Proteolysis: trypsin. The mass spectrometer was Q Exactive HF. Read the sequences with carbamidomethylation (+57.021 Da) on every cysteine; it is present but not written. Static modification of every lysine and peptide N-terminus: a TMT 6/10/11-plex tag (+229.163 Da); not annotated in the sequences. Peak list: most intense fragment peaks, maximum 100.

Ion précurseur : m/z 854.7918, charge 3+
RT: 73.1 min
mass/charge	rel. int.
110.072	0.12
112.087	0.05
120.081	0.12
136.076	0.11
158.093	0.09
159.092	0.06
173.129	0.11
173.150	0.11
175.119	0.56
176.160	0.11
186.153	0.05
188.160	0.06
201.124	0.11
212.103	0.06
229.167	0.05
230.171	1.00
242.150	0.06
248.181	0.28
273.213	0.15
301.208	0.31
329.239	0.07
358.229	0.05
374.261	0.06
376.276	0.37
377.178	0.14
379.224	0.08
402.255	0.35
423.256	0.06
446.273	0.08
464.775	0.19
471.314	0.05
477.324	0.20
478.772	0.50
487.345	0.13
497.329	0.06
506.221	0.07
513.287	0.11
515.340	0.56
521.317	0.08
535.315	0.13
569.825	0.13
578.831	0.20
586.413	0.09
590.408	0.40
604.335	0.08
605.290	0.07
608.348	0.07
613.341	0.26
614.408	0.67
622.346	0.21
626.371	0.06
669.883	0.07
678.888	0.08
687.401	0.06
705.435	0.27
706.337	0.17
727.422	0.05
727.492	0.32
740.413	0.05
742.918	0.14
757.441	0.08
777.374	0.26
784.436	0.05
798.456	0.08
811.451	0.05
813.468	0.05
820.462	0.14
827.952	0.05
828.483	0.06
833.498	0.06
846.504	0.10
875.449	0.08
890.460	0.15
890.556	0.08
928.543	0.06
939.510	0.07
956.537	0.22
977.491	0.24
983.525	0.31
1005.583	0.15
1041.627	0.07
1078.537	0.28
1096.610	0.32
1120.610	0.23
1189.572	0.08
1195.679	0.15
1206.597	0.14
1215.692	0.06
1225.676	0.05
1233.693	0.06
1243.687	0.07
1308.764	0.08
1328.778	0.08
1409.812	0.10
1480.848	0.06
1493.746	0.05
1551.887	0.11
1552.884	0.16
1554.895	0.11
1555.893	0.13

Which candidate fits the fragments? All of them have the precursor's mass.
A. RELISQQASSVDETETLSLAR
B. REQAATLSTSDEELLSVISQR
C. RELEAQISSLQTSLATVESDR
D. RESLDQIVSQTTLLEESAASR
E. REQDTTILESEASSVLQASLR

RELEAQISSLQTSLATVESDR, choice C. Counting the matched b and y ions gives 2 for A, 1 for B, 22 for C, 1 for D and 2 for E.

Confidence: 0.99
Interpreted peaks:
* 175.12 = y1
* 377.18 = y3
* 506.22 = y4
* 605.29 = y5
* 706.34 = y6
* 777.37 = y7
* 890.46 = y8
* 977.49 = y9
* 1078.54 = y10
* 1206.60 = y11
* 1493.75 = y14
* 757.44 = b4
* 379.22 = b4++
* 828.48 = b5
* 956.54 = b6
* 478.77 = b6++
* 535.32 = b7++
* 578.83 = b8++
* 1243.69 = b9
* 622.35 = b9++
* 678.89 = b10++
* 742.92 = b11++
* 158.09 = y1-NH3
* 1189.57 = y11-NH3
* 740.41 = b4-NH3
* 811.45 = b5-NH3
* 939.51 = b6-NH3
* 569.83 = b8-H2O++
* 1225.68 = b9-H2O
* 613.34 = b9-H2O++
* 669.88 = b10-H2O++
* 784.44 = b12-H2O++
* 827.95 = b13-H2O++
* 928.54 = a6
* 1215.69 = a9
* 112.09 = imm R-NH3
* 230.17 = intact tag
Probable second peptide in the scan: ATLVIYDDLTK (2+), giving y1 376.28, b2 402.26, y2 477.32, b3 515.34, y3 590.41, b4 614.41, y4 705.44, b5 727.49, y5 820.46, b6 890.56, y6 983.53, b7 1005.58, y7 1096.61, b8 1120.61, y8 1195.68, b9 1233.69, y9 1308.76, y10 1409.81